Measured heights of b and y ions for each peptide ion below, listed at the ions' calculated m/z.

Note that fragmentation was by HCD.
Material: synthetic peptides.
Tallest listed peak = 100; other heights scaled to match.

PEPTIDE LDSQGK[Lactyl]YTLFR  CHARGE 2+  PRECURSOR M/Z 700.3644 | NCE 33
175.119 25 y1
229.118 26 b2
316.150 6 b3
322.187 14 y2
435.271 12 y3
450.253 3 y6²⁺
483.232 2 b8²⁺
501.230 2 b5
536.319 27 y4
699.382 58 y5
899.499 20 y6
956.520 100 y7
1084.579 11 y8
1171.611 27 y9
1286.638 16 y10

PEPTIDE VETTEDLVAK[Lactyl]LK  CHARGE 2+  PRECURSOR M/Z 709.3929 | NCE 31
147.113 16 y1
229.118 100 b2
260.197 18 y2
330.166 15 b3
431.214 2 b4
460.313 28 y3
531.350 49 y4
544.814 1 y9²⁺
560.256 4 b5
630.419 31 y5
675.283 4 b6
743.503 17 y6
788.367 4 b7
858.529 38 y7
887.436 1 b8
987.572 31 y8
1088.620 29 y9
1189.667 55 y10
1318.710 5 y11

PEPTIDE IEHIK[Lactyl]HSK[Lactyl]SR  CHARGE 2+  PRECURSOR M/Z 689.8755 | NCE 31
175.119 22 y1
243.134 4 b2
262.151 4 y2
343.683 1 y5²⁺
380.193 64 b3
443.741 14 y6²⁺
462.267 8 y3
493.277 6 b4
500.283 17 y7²⁺
549.299 21 y4
568.812 96 y8²⁺
633.333 24 y9²⁺
686.358 43 y5
693.393 21 b5
886.474 100 y6
999.558 37 y7
1117.600 5 b8
1136.617 17 y8
1265.660 2 y9

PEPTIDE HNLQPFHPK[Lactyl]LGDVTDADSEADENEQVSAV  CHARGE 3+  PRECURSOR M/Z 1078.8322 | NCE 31
118.086 39 y1
189.123 80 y2
252.109 66 b2
276.155 69 y3
365.193 14 b3
375.224 35 y4
437.720 3 b7²⁺
493.252 53 b4
503.282 3 y5
586.304 11 b9²⁺
642.846 13 b10²⁺
671.357 5 b11²⁺
728.870 66 b12²⁺
737.373 17 b6
778.404 22 b13²⁺
828.928 58 b14²⁺
874.432 45 b7
886.442 29 b15²⁺
921.960 53 b16²⁺
971.485 6 b8
979.474 33 b17²⁺
1022.990 56 b18²⁺
1087.511 62 b19²⁺
1123.030 56 b20²⁺
1171.601 3 b9
1180.543 53 b21²⁺
1181.032 100 y22²⁺
1245.064 43 b22²⁺
1249.562 8 y23²⁺
1277.549 2 y12
1302.086 20 b23²⁺
1323.096 3 y24²⁺
1366.607 38 b24²⁺
1430.636 53 b25²⁺
1456.733 4 b12
1480.171 11 b26²⁺

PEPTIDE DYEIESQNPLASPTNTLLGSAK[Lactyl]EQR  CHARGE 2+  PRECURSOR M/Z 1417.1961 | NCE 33
175.119 18 y1
279.098 29 b2
303.178 22 y2
408.140 59 b3
432.220 10 y3
521.224 24 b4
632.336 11 y4
650.267 13 b5
703.373 12 y5
737.299 7 b6
790.405 13 y6
847.427 70 y7
928.000 8 y17²⁺
960.511 35 y8
979.400 12 b8
1073.595 11 y9
1174.643 13 y10
1288.686 11 y11
1486.786 100 y13
1573.818 75 y14
1644.855 26 y15
1854.992 37 y17
1969.035 8 y18

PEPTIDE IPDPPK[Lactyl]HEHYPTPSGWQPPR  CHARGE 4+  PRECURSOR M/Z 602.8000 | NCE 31
175.119 37 y1
185.116 25 y3²⁺
211.144 7 b2
249.145 4 y4²⁺
272.172 14 y2
326.171 19 b3
369.224 100 y3
423.224 2 b4
429.229 3 b7²⁺
429.544 3 b10³⁺
462.738 9 y8²⁺
495.577 5 b12³⁺
497.283 26 y4
517.916 1 y13³⁺
556.939 1 b14³⁺
561.788 4 y10²⁺
562.280 4 b9²⁺
630.308 5 y15³⁺
643.320 1 y11²⁺
643.812 5 b10²⁺
683.362 6 y5
692.338 2 b11²⁺
720.393 1 b6
733.352 1 y18³⁺
740.384 12 y6
742.862 8 b12²⁺
745.360 3 b19³⁺
776.371 1 y13²⁺
827.416 12 y7
834.904 2 b14²⁺
857.452 3 b7
863.415 12 b15²⁺
924.469 16 y8
956.455 3 b16²⁺
986.494 3 b8
1042.011 1 y17²⁺
1117.537 1 b19²⁺
1122.569 2 y10
1123.553 4 b9
1286.616 6 b10

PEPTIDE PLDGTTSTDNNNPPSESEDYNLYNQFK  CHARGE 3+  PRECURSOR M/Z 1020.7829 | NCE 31
147.113 10 y1
211.144 6 b2
294.181 16 y2
326.171 11 b3
383.193 7 b4
422.240 3 y3
484.240 3 b5
536.283 18 y4
585.288 9 b6
602.785 1 y9²⁺
667.307 1 y10²⁺
672.320 4 b7
699.346 20 y5
710.823 1 y11²⁺
773.368 3 b8
812.430 8 y6
867.386 6 y14²⁺
888.395 13 b9
915.913 100 y15²⁺
926.473 11 y7
972.934 2 y16²⁺
1002.437 5 b10
1089.536 9 y8
1116.480 12 b11
1204.563 11 y9
1230.523 24 b12
1327.576 1 b13
1333.606 4 y10
1420.638 10 y11
1549.681 2 y12
1636.713 3 y13
1640.703 1 b16
1733.765 6 y14
1830.818 6 y15

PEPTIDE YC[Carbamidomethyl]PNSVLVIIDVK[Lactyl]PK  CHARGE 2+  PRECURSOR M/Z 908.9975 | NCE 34
147.113 32 y1
244.166 100 y2
444.282 36 y3
543.350 21 y4
658.377 14 y5
771.461 28 y6
835.945 30 b14²⁺
884.545 41 y7
983.614 40 y8
1096.698 53 y9
1195.766 12 y10
1282.798 12 y11
1493.894 35 y13

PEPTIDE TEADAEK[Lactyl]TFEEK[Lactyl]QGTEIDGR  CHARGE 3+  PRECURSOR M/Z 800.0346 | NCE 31
174.087 1 y3²⁺
175.119 7 y1
231.098 36 b2
232.140 48 y2
302.135 7 b3
345.674 1 y6²⁺
347.167 25 y3
417.162 6 b4
438.215 2 y8²⁺
459.706 1 b8²⁺
460.251 22 y4
488.199 3 b5
538.273 4 y9²⁺
589.294 17 y5
602.794 3 y10²⁺
617.241 13 b6
667.315 1 y11²⁺
690.342 23 y6
740.849 1 y12²⁺
747.363 100 y7
762.341 1 b12²⁺
791.373 3 y13²⁺
817.357 13 b7
875.422 49 y8
891.431 1 y14²⁺
918.405 6 b8
1026.468 1 b17²⁺
1065.474 4 b9
1075.538 12 y9
1112.492 1 b19²⁺
1194.516 6 b10
1204.580 9 y10
1323.559 8 b11
1333.623 6 y11
1480.691 5 y12
1581.739 1 y13

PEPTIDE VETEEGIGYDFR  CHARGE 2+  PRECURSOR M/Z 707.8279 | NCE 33
175.119 17 y1
229.118 42 b2
322.187 100 y2
330.166 12 b3
414.206 4 y7²⁺
437.214 7 y3
459.209 2 b4
600.278 7 y4
645.273 5 b6
657.299 69 y5
658.294 16 y11²⁺
770.383 12 y6
827.405 70 y7
956.447 52 y8
1085.490 27 y9
1186.537 55 y10
1315.580 8 y11

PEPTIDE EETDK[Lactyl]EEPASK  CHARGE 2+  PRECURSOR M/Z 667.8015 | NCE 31
147.113 25 y1
234.145 22 y2
259.092 22 b2
305.182 8 y3
402.235 71 y4
430.722 9 y7²⁺
488.235 3 y8²⁺
531.277 19 y5
538.759 10 y9²⁺
603.280 100 y10²⁺
660.320 36 y6
675.283 3 b5
860.436 16 y7
933.368 2 b7
975.463 11 y8
1076.511 16 y9
1205.553 1 y10